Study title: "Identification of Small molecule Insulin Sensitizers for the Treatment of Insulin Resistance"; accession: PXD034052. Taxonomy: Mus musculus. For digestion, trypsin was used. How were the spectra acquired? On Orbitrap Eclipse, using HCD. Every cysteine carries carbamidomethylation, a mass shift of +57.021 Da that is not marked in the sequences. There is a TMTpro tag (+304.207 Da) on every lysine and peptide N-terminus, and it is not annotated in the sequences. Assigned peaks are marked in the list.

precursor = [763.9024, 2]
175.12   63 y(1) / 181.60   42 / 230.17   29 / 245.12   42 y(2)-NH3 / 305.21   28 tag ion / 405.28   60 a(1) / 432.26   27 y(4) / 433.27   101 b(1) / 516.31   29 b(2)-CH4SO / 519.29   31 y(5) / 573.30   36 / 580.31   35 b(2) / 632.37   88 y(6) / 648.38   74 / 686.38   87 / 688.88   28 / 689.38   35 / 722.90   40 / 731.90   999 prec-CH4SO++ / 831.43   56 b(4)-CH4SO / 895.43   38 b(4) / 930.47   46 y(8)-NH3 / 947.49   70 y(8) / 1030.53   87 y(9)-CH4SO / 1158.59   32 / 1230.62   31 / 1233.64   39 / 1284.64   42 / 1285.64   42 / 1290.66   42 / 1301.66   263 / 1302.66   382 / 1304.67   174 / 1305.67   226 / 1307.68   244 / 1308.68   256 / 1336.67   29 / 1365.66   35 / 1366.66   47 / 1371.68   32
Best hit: QM(ox)WELSAVSR
Confidence: 0.90
PTMs: oxidation on M2
Monoisotopic mass: 1525.7884 Da
Error: +1.2 ppm
Matched intensity: 44%
Cleavages seen: 6 of 9
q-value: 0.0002
Cleavage: one end was not made by the enzyme
Order taken from the database: W3-E4, A7-S9